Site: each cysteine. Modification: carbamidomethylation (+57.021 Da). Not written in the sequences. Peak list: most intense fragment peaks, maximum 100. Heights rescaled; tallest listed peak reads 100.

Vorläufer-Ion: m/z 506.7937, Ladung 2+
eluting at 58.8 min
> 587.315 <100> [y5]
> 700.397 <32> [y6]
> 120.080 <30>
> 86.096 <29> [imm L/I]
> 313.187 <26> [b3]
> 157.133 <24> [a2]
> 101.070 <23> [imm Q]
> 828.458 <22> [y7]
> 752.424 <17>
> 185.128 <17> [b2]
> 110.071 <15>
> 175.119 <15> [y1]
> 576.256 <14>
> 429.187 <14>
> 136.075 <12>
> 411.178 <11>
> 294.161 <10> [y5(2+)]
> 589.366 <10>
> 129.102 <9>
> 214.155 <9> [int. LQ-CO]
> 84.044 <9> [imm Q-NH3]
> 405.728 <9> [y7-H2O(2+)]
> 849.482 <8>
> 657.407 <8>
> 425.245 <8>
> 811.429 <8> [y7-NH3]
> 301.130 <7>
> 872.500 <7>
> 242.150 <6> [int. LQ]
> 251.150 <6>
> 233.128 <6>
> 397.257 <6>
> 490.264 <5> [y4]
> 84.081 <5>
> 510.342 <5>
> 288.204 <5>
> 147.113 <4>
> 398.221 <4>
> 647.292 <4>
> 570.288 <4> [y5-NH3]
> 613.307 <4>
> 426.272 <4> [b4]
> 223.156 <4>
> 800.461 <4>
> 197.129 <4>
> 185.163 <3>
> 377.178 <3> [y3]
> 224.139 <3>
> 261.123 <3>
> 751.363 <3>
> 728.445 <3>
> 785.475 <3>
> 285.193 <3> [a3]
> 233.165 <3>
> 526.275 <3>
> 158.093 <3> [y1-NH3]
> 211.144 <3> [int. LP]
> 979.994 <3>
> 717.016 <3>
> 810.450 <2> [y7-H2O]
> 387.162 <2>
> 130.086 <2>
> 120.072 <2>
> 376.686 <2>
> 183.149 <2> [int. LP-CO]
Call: ALQLPLSDR - near certain
Theoretical neutral mass: 1011.5713 Da
Precursor mass error: +1.5 ppm
Intensity explained: 58%
Cleavages seen: 6 of 8
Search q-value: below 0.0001
Source protein: Mitochondrial pyruvate carrier (TGME49_204370, A0A125YZA0)
Location: 21-29
Taxon: Toxoplasma gondii

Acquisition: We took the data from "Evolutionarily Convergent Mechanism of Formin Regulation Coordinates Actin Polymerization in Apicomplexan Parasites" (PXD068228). The sample was obtained from Toxoplasma gondii ME49. The sample: strain: ME49; extract: in-gel tryptic digest. The peptides come from proteins digested with trypsin. MS/MS acquired on Orbitrap Eclipse.